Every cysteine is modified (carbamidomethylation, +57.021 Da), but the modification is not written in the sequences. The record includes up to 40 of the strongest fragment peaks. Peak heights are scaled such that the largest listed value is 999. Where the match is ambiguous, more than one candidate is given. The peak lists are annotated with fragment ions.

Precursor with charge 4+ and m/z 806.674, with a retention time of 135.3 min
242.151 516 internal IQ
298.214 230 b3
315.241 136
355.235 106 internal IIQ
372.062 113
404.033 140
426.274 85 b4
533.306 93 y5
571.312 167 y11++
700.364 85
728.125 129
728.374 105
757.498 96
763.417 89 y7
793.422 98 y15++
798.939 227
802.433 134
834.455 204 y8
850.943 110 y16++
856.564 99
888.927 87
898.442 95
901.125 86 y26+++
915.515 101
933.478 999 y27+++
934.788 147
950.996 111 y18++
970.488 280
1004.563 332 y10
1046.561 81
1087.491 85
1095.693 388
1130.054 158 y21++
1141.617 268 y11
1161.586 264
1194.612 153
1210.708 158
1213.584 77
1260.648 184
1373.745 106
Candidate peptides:
#1 AIIQPGGSIKDQDSIDMANKHGIAMVVTGTR (90%)
Formula: C136H231N41O45S2
Monoisotopic mass: 3222.6489 Da
Bonds covered: 12 of 30
From protein: Bifunctional purine biosynthesis protein PurH (purH, P67543)
Measured neutral mass: 3222.667 Da
Order taken from the database: A1-I3, G6-K10, D11-D13, S14-I15, M17-K20, G22-I23, M25-V26, V27-R31

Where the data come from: The sample originates from Staphylococcus aureus. Sample conditions: material: cytoplasmic proteins; method: label-free nanoLC-MS/MS. Peptides were generated by digestion with trypsin.